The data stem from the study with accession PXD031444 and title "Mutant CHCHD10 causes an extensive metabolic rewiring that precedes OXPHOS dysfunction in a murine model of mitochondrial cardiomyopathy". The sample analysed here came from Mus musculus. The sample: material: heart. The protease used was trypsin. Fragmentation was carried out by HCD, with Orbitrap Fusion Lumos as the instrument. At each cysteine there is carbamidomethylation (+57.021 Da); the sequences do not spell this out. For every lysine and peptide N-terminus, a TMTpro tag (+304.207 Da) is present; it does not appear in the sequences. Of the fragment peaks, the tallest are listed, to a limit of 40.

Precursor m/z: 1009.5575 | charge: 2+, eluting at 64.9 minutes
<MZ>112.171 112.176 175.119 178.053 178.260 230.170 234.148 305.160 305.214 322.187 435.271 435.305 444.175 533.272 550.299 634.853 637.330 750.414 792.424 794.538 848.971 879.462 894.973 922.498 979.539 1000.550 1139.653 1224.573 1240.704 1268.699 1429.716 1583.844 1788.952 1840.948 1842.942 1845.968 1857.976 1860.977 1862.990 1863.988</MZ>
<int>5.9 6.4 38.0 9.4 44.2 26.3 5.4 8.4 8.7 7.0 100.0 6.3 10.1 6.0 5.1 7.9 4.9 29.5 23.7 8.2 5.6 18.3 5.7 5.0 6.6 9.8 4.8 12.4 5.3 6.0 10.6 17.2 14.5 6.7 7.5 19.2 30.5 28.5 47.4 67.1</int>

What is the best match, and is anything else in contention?
GKSEEELSDLFR (0.99)

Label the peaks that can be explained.
- 175.12: y1
- 305.16: y2-NH3
- 305.21: whole tag
- 322.19: y2
- 435.27: y3
- 533.27: y4-NH3
- 550.30: y4
- 634.85: b6^2
- 637.33: y5
- 750.41: y6
- 792.42: b9^2
- 794.54: b2
- 848.97: b10^2
- 879.46: y7
- 922.50: b11^2
- 1000.55: prec-H2O^2
- 1139.65: b5
- 1224.57: y10
- 1240.70: a6
- 1268.70: b6
- 1583.84: b9